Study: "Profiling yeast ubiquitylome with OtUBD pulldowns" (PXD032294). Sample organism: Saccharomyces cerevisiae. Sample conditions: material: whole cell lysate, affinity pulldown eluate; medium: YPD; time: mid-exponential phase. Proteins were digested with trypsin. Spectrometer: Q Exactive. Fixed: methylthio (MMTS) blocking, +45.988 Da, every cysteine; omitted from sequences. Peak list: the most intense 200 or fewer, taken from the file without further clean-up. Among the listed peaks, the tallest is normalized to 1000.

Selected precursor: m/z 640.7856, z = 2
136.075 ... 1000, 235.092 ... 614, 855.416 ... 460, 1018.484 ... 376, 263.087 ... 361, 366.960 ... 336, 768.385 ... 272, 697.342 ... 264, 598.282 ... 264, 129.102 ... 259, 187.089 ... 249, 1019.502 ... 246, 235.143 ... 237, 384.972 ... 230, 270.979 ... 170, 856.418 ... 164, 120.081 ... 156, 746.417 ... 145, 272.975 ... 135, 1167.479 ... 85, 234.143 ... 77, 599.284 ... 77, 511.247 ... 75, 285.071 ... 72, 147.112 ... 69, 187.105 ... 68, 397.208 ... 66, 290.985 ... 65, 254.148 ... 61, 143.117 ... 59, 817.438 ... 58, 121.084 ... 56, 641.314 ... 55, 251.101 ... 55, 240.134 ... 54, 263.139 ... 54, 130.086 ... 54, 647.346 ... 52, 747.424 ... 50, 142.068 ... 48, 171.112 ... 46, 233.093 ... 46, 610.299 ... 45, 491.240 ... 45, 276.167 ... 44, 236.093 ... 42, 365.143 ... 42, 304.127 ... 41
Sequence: LCYSAVSNYSK, probability 0.99
Formula: C55H85N13O18S2
Theoretical neutral mass: 1279.5577 Da
Bond coverage: 10 of 10
Protein match: Clathrin heavy chain (CHC1, P22137)
Organism: Saccharomyces cerevisiae
Fragment matches:
* 129.102 = y1-H2O
* 130.086 = y1-NH3
* 136.075 = immonium Y
* 143.117 = int. AV-CO
* 147.112 = y1
* 171.112 = int. AV
* 187.105 = int. VS
* 233.093 = int. YS-H2O
* 234.143 = y2
* 235.092 = a2
* 236.093 = a2 13C
* 251.101 = int. YS
* 263.087 = b2
* 365.143 = int. SNY
* 397.208 = y3
* 511.247 = y4
* 598.282 = y5
* 599.284 = y5 13C
* 697.342 = y6
* 768.385 = y7
* 855.416 = y8
* 856.418 = y8 13C
* 1018.484 = y9
* 1167.479 = y10